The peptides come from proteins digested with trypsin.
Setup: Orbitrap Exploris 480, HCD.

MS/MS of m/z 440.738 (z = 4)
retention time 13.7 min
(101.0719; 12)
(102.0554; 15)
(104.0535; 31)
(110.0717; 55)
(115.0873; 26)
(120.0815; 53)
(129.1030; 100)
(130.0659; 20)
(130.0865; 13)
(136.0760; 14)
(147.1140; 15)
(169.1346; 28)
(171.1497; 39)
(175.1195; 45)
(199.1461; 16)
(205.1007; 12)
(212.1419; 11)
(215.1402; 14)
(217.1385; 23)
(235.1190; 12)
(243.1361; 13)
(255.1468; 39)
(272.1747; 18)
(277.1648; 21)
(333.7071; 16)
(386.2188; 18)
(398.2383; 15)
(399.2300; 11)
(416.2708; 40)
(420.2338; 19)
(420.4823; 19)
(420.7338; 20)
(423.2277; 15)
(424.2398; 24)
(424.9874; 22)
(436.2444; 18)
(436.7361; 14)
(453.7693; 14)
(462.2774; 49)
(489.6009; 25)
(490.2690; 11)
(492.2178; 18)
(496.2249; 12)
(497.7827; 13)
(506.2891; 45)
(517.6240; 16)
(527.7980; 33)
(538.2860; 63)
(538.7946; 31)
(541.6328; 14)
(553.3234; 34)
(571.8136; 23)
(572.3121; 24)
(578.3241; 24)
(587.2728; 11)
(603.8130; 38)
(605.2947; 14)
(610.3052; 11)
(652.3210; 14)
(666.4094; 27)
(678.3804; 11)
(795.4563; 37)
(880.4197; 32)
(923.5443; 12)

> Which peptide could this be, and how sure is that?
M[+15.9949]KESLTMKEIHQIR (confidence 99%)

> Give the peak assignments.
175.1195,y1
553.3234,y4
277.1648,y4 2+
666.4094,y5
333.7071,y5 2+
795.4563,y6
923.5443,y7
462.2774,y7 2+
527.7980,y8 2+
578.3241,y9 2+
678.3804,y11 2+
492.2178,b4
605.2947,b5
453.7693,y7-NH3 2+
212.1419,b2-CH4SO
101.0719,Q immonium
102.0554,E immonium
104.0535,M immonium
110.0717,H immonium

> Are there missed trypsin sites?
Missed after K2 and K8; count 2.

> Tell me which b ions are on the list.
b4 and b5.

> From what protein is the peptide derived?
Uncharacterized protein (DEACI_1936, A0A8S0Y2X2), residues 2 to 15.